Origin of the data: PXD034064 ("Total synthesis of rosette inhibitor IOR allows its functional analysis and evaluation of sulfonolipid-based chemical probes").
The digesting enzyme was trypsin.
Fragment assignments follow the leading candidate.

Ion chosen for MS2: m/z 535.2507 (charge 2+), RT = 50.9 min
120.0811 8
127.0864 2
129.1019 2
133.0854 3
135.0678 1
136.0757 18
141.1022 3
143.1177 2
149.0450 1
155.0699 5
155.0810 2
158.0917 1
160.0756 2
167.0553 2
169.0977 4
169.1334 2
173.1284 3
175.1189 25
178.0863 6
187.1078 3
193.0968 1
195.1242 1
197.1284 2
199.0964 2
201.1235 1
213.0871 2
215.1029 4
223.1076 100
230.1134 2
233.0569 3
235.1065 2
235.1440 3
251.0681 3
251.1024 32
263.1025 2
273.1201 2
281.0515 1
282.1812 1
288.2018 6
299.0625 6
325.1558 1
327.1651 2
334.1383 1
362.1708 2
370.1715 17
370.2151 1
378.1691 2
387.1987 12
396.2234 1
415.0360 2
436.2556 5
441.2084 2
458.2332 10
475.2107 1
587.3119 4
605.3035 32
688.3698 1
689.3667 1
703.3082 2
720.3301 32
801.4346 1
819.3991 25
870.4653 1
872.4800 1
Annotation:
ion	m/z
y1	175.1189
y3	387.1987
y4	458.2332
y5	605.3035
y6	720.3301
y7	819.3991
b2	251.1024
y1-NH3	158.0917
y2-NH3	273.1201
y3-NH3	370.1715
y4-NH3	441.2084
y6-NH3	703.3082
a2	223.1076
internal AP-CO	141.1022
internal AP	169.0977
internal VD-CO	187.1078
internal PD	213.0871
internal VD	215.1029
internal DF-CO	235.1065
internal DF	263.1025
internal DFA	334.1383
internal VDF	362.1708
F immonium	120.0811
Y immonium	136.0757
Possible peptides:
#1 SYVDFAPDR	very high, 99%